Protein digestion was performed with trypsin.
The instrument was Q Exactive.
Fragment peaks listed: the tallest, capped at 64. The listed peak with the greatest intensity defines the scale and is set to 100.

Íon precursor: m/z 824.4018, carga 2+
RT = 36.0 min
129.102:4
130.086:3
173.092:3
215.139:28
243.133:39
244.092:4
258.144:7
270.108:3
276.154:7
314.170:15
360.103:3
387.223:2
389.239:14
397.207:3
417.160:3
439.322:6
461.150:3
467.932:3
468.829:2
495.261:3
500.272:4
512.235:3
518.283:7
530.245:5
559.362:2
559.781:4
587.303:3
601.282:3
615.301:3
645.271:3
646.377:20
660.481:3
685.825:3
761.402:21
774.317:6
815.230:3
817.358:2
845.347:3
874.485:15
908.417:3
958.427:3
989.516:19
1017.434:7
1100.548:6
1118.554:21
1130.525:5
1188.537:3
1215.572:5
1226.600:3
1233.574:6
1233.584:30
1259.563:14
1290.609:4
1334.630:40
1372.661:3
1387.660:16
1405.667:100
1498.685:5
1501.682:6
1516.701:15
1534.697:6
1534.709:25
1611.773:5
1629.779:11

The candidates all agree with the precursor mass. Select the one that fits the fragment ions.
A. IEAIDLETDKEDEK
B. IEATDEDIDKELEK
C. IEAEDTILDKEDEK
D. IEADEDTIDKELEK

Answer: B
Ion matches (b and y): 8 for A, 21 for B, 10 for C and 16 for D.

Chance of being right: 99%
Assigned peaks: {"129.102": "y1-H2O", "130.086": "y1-NH3", "173.092": "internal AT", "215.139": "a2", "243.133": "b2", "258.144": "y2-H2O", "276.154": "y2", "314.170": "b3", "360.103": "internal DED", "389.239": "y3", "397.207": "b4-H2O", "417.160": "internal EATD", "461.150": "internal TDED", "495.261": "y8^2", "500.272": "y4-H2O", "512.235": "b5-H2O", "518.283": "y4", "530.245": "b5", "559.781": "y9^2", "646.377": "y5", "761.402": "y6", "774.317": "b7", "874.485": "y7", "989.516": "y8", "1100.548": "y9-H2O", "1118.554": "y9", "1130.525": "b10", "1215.572": "y10-H2O", "1233.584": "y10", "1259.563": "b11", "1334.630": "y11", "1387.660": "y12-H2O", "1405.667": "y12", "1501.682": "b13", "1516.701": "y13-H2O", "1534.709": "y13"}